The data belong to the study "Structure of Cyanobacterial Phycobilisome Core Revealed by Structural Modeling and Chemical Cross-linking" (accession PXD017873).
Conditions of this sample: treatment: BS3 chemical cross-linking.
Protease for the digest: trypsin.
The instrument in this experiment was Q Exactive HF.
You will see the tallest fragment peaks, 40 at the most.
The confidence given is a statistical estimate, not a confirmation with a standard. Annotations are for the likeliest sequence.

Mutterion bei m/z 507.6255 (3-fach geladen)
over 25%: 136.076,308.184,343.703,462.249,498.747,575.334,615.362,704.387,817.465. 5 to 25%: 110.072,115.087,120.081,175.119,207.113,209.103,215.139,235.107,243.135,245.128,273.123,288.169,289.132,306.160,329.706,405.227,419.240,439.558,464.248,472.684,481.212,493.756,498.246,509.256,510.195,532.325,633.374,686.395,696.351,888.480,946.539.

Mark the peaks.
| m/z | ion |
|---|---|
| 110.072 | imm. H |
| 175.119 | y1 |
| 209.103 | b2 |
| 215.139 | int. LT |
| 243.135 | int. LE |
| 288.169 | y5^2+ |
| 289.132 | y2-17 |
| 306.160 | b3 |
| 308.184 | b6-18^2+ |
| 343.703 | b7-18^2+ |
| 405.227 | y3 |
| 419.240 | b4 |
| 462.249 | y4 |
| 532.325 | b5 |
| 575.334 | y5 |
| 615.362 | b6-18 |
| 633.374 | b6 |
| 686.395 | b7-18 |
| 704.387 | y6 |
| 817.465 | y7 |
| 946.539 | b9 |

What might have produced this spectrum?
HAPLLTALEIGVMR (confidence 0.99)